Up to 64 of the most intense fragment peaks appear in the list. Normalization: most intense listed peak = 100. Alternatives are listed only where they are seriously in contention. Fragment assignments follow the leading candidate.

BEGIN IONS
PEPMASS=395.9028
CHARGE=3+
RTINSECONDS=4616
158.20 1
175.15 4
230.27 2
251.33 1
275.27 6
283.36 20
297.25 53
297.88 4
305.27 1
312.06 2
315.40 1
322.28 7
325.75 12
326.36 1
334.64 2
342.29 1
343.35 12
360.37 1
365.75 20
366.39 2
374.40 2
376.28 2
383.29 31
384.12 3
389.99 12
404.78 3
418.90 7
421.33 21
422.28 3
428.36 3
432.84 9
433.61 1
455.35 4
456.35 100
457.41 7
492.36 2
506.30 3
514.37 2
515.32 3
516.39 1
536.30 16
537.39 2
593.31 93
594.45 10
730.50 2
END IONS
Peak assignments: b2+ 456.35 | y5+ 593.31 | y5++ or b3++ 297.25 | b5++ 383.29 | y3+ 421.33 | y6++ 365.75 | y4+ 536.30 | b4++ 325.75 | b1+ 343.35 | precursor-H2O+++ 389.99 | y5+ 13C 594.45 | b6++ 432.84 | y2+ 322.28 | b2+ 13C 457.41 | y1+ 175.15 | a2+ 428.36 | b7++ 506.30 | y4+ 13C 537.39
Candidate: [+229.1629]-LLHGDVFR [firm, 99%]
Modifications: a TMT 6/10/11-plex tag on the N-terminus
Molecular formula: C52[13C]4H89N14[15N]O13
Calculated monoisotopic mass: 1184.6869 Da
Bonds covered: 7 of 7
Protein's organism: Paratrimastix pyriformis
Order not shown by the fragments: none

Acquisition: Taxonomy: Paratrimastix pyriformis. Experimental condition: material: cells; tmt channels: differential centrifugation subcellular fractions (LOPIT). enzyme=trypsin. MS instrument: Orbitrap Fusion | fragmentation: CID. Fragment tolerance: 0.5 m/z.